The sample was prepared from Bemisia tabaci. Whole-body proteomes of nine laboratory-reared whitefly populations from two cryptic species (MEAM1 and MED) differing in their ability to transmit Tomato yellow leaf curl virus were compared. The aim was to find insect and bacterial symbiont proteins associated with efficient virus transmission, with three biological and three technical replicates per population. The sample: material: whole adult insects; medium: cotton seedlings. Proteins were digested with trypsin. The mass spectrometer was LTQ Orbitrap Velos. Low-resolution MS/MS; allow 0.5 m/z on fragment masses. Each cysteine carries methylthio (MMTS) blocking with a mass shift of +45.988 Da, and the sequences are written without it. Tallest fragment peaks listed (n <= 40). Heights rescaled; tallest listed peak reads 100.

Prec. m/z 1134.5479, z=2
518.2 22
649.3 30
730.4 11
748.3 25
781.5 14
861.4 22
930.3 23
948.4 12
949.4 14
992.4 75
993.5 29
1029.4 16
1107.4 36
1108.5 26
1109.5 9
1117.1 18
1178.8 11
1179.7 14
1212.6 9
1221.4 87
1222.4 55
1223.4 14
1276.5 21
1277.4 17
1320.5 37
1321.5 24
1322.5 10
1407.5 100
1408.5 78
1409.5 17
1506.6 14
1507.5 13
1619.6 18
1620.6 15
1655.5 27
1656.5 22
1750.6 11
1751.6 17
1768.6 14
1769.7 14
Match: GISEIICVSVNDPFVMGAWGK
Probability: 99%
Modifications: only the fixed ones
Calculated monoisotopic mass: 2267.0789 Da
Cleavages seen: 11 of 20
Taxon: Bemisia tabaci
Order not shown by the fragments: G1-I5, P13-F14, G17-K21
Annotated peaks: 518.2 y5; 649.3 y6; 748.3 y7; 992.4 y9; 1107.4 y10; 1221.4 y11; 1320.5 y12; 1407.5 y13; 1506.6 y14; 1655.5 y15; 1768.6 y16; 861.4 b8; 948.4 b9; 1276.5 b12; 1619.6 b15; 1750.6 b16; 730.4 y7-18; 930.3 b9-18; 1029.4 b10-18; 993.5 y9 isotope; 1108.5 y10 isotope; 1222.4 y11 isotope; 1277.4 b12 isotope; 1321.5 y12 isotope; 1408.5 y13 isotope; 1507.5 y14 isotope; 1620.6 b15 isotope; 1656.5 y15 isotope; 1769.7 y16 isotope